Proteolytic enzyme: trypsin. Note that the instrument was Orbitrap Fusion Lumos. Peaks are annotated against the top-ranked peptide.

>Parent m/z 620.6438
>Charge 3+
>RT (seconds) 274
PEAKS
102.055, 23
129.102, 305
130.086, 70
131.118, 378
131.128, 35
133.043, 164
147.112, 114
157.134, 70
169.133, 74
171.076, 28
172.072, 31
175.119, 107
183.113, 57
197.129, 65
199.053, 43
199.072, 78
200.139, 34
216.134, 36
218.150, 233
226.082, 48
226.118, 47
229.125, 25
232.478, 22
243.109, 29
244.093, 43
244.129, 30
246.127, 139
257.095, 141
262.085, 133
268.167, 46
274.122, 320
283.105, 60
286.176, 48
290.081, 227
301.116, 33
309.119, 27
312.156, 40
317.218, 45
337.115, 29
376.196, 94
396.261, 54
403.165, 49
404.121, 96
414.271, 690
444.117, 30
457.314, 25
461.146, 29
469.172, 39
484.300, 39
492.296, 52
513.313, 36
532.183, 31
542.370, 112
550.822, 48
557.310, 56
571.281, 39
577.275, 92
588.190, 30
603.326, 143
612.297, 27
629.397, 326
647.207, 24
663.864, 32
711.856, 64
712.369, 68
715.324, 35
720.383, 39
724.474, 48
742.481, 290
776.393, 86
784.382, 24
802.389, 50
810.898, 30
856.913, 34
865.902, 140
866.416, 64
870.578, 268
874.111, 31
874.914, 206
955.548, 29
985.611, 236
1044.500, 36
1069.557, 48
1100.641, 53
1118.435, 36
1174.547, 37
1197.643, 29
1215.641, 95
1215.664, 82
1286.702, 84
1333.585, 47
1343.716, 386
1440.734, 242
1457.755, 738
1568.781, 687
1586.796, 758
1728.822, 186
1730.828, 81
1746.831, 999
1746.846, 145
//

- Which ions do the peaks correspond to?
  [(147.112, "y1 +K"), (218.150, "y2 +A"), (317.218, "y3 +V"), (414.271, "y4 +P"), (542.370, "y5 +K"), (629.397, "y6 +S"), (742.481, "y7 +L"), (870.578, "y8 +K"), (985.611, "y9 +D"), (1100.641, "y10 +D"), (550.822, "y10^2+"), (1215.664, "y11 +D"), (1286.702, "y12 +A"), (1343.716, "y13 +G"), (1457.755, "y14 +N"), (1586.796, "y15 +E"), (1746.831, "y16 +C[Carbamidomethyl]"), (274.122, "b2 +IC[Carbamidomethyl]"), (403.165, "b3 +E"), (1118.435, "b10"), (129.102, "y1-18"), (130.086, "y1-17"), (200.139, "y2-18"), (396.261, "y4-18"), (724.474, "y7-18"), (484.300, "y9-18^2+"), (1197.643, "y11-18"), (1440.734, "y14-17"), (720.383, "y14-18^2+"), (1568.781, "y15-18"), (1728.822, "y16-18"), (715.324, "b13-17^2+"), (246.127, "a2"), (169.133, "internal PV-28"), (172.072, "internal NG"), (197.129, "internal PV"), (216.134, "internal SK"), (226.082, "internal EN-18"), (243.109, "internal NGA"), (244.093, "internal EN"), (244.129, "internal DK"), (262.085, "internal C[Carbamidomethyl]E-28"), (268.167, "internal PVA"), (283.105, "internal ENG-18"), (290.081, "internal C[Carbamidomethyl]E"), (301.116, "internal ENG"), (404.121, "internal C[Carbamidomethyl]EN"), (457.314, "internal KLSK"), (461.146, "internal C[Carbamidomethyl]ENG"), (102.055, "E immonium"), (133.043, "C(cam) immonium")]

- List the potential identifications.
  IC[Carbamidomethyl]ENGADDDKLSKPVAK 99%

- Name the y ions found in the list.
  y1, y2, y3, y4, y5, y6, y7, y8, y9, y10, y11, y12, y13, y14, y15 and y16.

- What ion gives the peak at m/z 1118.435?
  m/z 1118.435, ion b10, the first 10 residues (ICENGADDDK), charge 1+.

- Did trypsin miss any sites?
  After K10; 1 in total.

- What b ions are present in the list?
  b2, b3 and b10.